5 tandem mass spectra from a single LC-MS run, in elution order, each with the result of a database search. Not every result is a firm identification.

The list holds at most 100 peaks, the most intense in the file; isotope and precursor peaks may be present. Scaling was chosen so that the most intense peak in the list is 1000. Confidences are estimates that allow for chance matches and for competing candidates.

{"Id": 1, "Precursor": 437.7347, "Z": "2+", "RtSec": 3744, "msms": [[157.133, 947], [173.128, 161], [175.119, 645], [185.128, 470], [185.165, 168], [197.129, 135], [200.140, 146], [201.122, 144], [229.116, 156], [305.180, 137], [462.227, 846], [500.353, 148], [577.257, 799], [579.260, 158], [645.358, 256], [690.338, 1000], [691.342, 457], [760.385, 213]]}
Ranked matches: no confident match

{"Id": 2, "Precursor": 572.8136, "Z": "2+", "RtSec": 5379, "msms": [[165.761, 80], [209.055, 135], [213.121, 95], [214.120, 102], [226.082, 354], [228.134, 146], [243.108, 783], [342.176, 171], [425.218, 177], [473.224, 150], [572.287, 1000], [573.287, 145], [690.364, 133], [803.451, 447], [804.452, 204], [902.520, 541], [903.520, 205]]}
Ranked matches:
  NQVLTED[Methyl]LAK, very low, 25%
  NQVLTE[Methyl]DLAK, very low, 15%
  none of these, low, 60%
The peaks do not settle the modification site.
Explained peaks, assuming the first: 226.082: b(2)-NH3 | 228.134: int QV | 243.108: b(2) | 342.176: b(3) | 473.224: int LTED[Methyl] | 690.364: y(6) | 803.451: y(7) | 804.452: y(7) isotope | 902.520: y(8) | 903.520: y(8) isotope

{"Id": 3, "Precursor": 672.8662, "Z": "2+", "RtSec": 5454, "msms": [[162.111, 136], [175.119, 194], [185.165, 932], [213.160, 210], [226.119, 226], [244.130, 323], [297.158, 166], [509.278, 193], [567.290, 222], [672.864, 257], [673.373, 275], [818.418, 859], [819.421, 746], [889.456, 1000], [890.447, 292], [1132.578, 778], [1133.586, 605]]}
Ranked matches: no reliable match

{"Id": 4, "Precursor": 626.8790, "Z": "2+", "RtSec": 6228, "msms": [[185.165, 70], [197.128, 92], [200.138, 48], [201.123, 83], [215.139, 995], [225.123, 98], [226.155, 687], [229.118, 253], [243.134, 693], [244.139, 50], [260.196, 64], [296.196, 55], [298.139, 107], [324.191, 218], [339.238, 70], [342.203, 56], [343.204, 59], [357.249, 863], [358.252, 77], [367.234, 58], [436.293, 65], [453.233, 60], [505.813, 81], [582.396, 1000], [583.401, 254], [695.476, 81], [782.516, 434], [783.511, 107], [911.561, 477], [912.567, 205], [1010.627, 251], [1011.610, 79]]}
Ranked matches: unassigned

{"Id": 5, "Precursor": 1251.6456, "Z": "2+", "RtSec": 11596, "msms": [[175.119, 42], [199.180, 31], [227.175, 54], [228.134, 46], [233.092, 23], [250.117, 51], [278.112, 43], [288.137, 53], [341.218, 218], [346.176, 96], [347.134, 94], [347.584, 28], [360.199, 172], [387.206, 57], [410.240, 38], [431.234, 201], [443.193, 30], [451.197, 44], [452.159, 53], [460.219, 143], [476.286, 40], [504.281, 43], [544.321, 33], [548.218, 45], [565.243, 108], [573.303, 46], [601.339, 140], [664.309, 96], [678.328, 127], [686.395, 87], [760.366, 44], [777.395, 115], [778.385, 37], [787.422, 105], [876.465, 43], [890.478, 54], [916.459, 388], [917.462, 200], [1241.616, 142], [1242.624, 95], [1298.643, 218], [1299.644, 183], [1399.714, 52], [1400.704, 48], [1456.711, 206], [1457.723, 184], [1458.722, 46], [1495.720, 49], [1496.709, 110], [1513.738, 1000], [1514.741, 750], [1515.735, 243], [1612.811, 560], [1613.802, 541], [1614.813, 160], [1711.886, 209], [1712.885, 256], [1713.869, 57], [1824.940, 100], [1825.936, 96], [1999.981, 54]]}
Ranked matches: no reliable match

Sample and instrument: Sample details: organism: Trichodesmium; material: colonies of mixed morphology; setting: open ocean surface, subtropical Atlantic; extract: SDS protein extract, tryptic digest. For digestion, trypsin was used. What were the spectra measured on? Q Exactive HF.